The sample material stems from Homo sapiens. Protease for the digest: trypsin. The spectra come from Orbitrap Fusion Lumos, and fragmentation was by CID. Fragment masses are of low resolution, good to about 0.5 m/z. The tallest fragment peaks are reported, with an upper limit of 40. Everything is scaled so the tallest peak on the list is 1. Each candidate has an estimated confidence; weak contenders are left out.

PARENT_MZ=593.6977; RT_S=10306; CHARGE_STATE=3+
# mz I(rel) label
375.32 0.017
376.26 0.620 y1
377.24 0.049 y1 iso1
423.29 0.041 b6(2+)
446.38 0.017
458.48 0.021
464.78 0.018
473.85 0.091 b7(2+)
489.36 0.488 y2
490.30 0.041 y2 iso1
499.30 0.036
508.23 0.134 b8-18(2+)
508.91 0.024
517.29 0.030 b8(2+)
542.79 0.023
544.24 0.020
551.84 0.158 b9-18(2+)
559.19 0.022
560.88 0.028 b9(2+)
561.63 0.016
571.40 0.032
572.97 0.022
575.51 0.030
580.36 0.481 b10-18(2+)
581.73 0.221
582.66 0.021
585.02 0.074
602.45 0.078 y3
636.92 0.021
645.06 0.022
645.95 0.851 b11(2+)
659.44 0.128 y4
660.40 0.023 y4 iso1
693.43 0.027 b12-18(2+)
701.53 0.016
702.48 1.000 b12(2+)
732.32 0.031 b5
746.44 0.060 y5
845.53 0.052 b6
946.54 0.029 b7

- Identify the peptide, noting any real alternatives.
  [TMT6plex]-GANIFLTSSGLIK[TMT6plex]
Assignment confidence: secure